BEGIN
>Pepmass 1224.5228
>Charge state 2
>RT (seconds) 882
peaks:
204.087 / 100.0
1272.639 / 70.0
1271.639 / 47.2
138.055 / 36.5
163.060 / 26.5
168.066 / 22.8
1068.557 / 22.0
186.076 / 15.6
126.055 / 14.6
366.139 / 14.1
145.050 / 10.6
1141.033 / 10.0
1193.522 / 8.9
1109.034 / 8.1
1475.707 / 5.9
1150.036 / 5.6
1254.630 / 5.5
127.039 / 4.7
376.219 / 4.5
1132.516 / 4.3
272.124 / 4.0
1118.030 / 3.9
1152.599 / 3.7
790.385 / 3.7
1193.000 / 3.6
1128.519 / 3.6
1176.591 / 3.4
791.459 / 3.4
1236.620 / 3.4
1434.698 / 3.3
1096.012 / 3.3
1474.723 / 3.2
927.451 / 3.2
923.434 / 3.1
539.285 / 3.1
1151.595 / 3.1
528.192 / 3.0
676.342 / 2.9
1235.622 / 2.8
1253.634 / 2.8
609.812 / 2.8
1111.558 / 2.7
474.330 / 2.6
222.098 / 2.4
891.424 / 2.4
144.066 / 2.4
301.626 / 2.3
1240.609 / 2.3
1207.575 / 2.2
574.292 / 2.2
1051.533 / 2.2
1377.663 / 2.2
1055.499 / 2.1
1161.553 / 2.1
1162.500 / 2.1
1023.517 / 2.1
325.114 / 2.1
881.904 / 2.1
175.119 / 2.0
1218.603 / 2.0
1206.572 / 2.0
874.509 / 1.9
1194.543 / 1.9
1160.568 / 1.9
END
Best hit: N[+1378.4757]YTTDLLTK picked at isotope +1 - 90%
Bonds covered: 2 of 8
Source protein: Progranulin (Grn, P28798)
Location: 263-271
Taxon: Mus musculus
Precursor neutral mass: 2447.031 Da (M+1 peak)
Order not shown by the fragments: N1-Y2, T3-D5, L6-K9
Labelled peaks: 138.055 [oxonium HexNAc fragment], 144.066 [oxonium HexNAc fragment], 168.066 [oxonium HexNAc-2H2O], 186.076 [oxonium HexNAc-H2O], 204.087 [oxonium HexNAc], 366.139 [oxonium HexHexNAc], 474.330 [y4], 528.192 [oxonium Hex2HexNAc], 791.459 [y7], 1068.557 [Y0], 1271.639 [Y1], 1272.639 [Y1 M+1], 1474.723 [Y2]

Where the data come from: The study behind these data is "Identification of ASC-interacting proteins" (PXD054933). Sample source (organism): Mus musculus. Conditions of this sample: material: bone marrow-derived macrophages; genotype: Asc knockout; treatment: LPS plus ATP; dose: LPS 500 ng/mL, ATP 5 mM; extract: anti-ASC immunoprecipitation. The sample was digested using trypsin. The peptide ions were fragmented by HCD; the mass spectrometer was Q Exactive HF.